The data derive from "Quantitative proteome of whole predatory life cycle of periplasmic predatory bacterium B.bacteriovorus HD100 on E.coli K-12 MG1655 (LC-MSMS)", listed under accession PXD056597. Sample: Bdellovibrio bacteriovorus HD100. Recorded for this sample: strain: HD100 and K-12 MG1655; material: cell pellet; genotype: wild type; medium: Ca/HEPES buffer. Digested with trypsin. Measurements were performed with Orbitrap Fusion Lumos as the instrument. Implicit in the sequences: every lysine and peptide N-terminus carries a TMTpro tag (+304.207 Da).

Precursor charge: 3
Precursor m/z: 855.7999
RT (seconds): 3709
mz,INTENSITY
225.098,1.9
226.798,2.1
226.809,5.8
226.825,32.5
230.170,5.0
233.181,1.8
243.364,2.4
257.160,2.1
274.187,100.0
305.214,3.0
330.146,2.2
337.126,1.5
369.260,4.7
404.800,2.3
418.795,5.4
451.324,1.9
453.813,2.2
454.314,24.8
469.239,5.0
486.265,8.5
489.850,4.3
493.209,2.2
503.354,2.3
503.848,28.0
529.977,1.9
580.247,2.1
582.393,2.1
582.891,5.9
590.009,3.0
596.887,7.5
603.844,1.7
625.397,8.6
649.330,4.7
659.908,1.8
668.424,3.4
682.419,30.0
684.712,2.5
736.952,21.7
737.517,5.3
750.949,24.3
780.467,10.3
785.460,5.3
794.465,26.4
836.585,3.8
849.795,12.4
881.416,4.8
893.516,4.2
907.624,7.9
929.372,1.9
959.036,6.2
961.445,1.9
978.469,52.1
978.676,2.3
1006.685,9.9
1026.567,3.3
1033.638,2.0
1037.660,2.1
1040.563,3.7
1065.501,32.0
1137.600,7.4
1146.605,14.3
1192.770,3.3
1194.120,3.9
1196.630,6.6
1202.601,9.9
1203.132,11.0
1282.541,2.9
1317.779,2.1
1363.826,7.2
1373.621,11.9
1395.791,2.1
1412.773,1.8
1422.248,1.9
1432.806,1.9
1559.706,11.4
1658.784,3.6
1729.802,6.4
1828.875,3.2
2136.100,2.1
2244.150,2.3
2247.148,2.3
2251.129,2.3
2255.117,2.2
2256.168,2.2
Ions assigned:
225.098	internal-HS
257.160	y2-NH3
274.187	y2
305.214	tag ion
330.146	internal-PTM
369.260	b1++
418.795	b2++
454.314	b3++
469.239	y4-NH3
486.265	y4
493.209	internal-PTMY
503.848	b4++
596.887	b5++
625.397	b6++
649.330	y5
682.419	b7++
737.517	b1
750.949	b8++
785.460	b9-H2O++
794.465	b9++
836.585	b2
849.795	p-H2O+++
881.416	y7
893.516	b11++
907.624	b3
959.036	b12++
961.445	y8-NH3
978.469	y8
1006.685	b4
1040.563	b13++
1065.501	y9
1137.600	b15-H2O++
1146.605	b15++
1192.770	b5
1363.826	b7
1373.621	y12
1559.706	y13
1658.784	y14
1729.802	y15
1828.875	y16
ID: KVAVWGNHSPTMYPDVR
How sure: confident, 99%
Modifications: only the fixed ones
Elemental formula: C104[13C]14H183N27[15N]4O30S
Calculated monoisotopic mass: 2564.3819 Da
Share of listed intensity explained: 73%
Protein's organism: Bdellovibrio bacteriovorus
Observed mass: 2564.378 Da